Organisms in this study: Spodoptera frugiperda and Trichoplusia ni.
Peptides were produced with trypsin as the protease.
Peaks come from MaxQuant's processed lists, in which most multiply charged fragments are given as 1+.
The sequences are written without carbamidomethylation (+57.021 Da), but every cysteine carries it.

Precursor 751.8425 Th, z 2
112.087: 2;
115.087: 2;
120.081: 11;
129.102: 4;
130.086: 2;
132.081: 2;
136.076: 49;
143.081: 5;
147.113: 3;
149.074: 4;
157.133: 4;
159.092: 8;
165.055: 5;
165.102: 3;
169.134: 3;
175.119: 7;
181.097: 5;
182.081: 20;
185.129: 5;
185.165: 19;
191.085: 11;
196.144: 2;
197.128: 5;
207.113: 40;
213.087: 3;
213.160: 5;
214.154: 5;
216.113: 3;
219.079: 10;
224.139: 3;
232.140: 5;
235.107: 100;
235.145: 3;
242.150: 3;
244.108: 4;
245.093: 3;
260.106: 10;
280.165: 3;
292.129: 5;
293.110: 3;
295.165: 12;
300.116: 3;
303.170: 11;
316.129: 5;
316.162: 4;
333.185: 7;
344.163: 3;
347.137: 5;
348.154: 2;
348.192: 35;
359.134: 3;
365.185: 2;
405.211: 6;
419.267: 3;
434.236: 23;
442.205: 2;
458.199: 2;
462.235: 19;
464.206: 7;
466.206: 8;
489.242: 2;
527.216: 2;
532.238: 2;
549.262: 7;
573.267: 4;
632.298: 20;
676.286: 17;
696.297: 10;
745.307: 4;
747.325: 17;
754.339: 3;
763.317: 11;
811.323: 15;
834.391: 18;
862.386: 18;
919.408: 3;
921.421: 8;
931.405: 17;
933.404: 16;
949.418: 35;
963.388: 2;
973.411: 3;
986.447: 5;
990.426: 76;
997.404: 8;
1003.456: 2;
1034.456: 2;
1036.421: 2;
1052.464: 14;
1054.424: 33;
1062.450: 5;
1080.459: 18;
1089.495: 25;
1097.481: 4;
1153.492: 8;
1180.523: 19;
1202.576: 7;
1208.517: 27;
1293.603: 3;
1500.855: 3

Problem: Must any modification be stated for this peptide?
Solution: No modification to report.

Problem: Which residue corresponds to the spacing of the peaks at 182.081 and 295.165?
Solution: gap=113.084; residue=leucine or isoleucine (L/I); residue mass=113.084

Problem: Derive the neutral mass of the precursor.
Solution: It is 1501.670 Da, since (m/z − 1.00728) × 2 gives that value.

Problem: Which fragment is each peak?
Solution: {"y1 +Y": 182.081, "y2 +L": 295.165, "b3 +FCR": 464.206, "b5 +PD": 676.286, "b6 +S": 763.317, "b7 +V": 862.386, "b8 +S": 949.418, "b9 +M": 1080.459, "b10 +Q": 1208.517, "y3-H2O": 405.211, "b6-H2O": 745.307, "b8-H2O": 931.405, "b8-H2O 2+": 466.206, "b9-H2O": 1062.450, "a7": 834.391, "a8": 921.421, "a9": 1052.464, "a10": 1180.523, "internal PDS": 300.116, "internal SMQ": 347.137, "imm(R-NH3)": 112.087, "imm(F)": 120.081, "imm(Y)": 136.076}

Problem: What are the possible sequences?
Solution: FCRPDSVSMQLY (99%)

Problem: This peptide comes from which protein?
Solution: NPC intracellular cholesterol transporter 1 isoform X1 (LOC118272229, A0A9R0DMH8, Spodoptera frugiperda), residues 946 to 957 (not unique: other genes encoding it, 1).